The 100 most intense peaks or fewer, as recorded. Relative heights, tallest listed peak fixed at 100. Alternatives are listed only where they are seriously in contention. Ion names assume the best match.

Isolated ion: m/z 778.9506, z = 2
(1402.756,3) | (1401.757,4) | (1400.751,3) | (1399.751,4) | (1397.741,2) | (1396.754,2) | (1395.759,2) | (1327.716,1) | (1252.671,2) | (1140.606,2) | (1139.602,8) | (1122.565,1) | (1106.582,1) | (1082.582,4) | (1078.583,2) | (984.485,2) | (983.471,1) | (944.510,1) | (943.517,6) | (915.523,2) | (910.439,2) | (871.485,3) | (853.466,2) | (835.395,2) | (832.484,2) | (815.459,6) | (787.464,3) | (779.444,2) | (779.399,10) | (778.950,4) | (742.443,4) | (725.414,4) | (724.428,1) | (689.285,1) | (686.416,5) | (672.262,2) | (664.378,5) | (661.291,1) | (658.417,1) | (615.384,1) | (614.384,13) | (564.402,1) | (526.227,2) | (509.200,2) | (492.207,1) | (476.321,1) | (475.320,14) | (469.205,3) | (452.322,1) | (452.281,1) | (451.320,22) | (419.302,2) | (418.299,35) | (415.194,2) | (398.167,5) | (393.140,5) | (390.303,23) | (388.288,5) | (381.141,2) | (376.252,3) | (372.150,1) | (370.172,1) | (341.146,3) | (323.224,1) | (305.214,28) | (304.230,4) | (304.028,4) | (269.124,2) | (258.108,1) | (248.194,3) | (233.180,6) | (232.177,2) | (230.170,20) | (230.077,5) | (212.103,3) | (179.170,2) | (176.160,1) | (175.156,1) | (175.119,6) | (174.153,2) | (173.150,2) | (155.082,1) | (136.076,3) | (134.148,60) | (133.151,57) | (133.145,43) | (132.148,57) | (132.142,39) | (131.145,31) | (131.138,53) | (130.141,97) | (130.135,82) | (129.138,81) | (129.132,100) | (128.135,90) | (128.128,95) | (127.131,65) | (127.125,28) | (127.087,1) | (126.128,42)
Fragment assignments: 451.320 = y1 | 614.384 = y2 | 742.443 = y3 | 871.485 = y4 | 1082.582 = y6 | 1139.602 = y7 | 418.299 = b1 | 475.320 = b2 | 686.416 = b4 | 815.459 = b5 | 943.517 = b6 | 1106.582 = b7 | 724.428 = y3-H2O | 725.414 = y3-NH3 | 390.303 = a1 | 658.417 = a4 | 787.464 = a5 | 915.523 = a6 | 1078.583 = a7 | 778.950 = parent²⁺ | 127.087 = int(GP-CO) | 155.082 = int(GP) | 212.103 = int(PN) | 258.108 = int(EQ) | 269.124 = int(GPN) | 341.146 = int(PNE) | 372.150 = int(NEQ) | 398.167 = int(GPNE) | 469.205 = int(PNEQ) | 136.076 = Imm-Y | 305.214 = cleaved tag | 126.128 = reporter | 127.125 = reporter | 127.131 = reporter | 128.128 = reporter | 128.135 = reporter | 129.132 = reporter | 129.138 = reporter | 130.135 = reporter | 130.141 = reporter | 131.138 = reporter | 131.145 = reporter | 132.142 = reporter | 132.148 = reporter | 133.145 = reporter | 133.151 = reporter | 134.148 = reporter | 419.302 = b1 isotope | 452.322 = y1 isotope | 476.321 = b2 isotope | 615.384 = y2 isotope | 1140.606 = y7 isotope
Peptide call: (+304.21)-LGPNEQYK(+304.21) (99%)
Matched intensity: 90%; Bond coverage: 6 of 7; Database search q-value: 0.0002; Stretches of unproven order: P3-N4

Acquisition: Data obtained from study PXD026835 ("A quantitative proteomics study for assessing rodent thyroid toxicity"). The biological material was derived from Rattus norvegicus. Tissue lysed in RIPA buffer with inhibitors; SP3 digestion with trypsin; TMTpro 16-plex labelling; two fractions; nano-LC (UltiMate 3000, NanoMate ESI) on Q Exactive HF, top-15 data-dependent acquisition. Conditions of this sample: strain: Wistar (RjHan:WI), male; material: liver; fraction: 1. The sample was digested using trypsin. Which instrument and fragmentation? Q Exactive HF and HCD.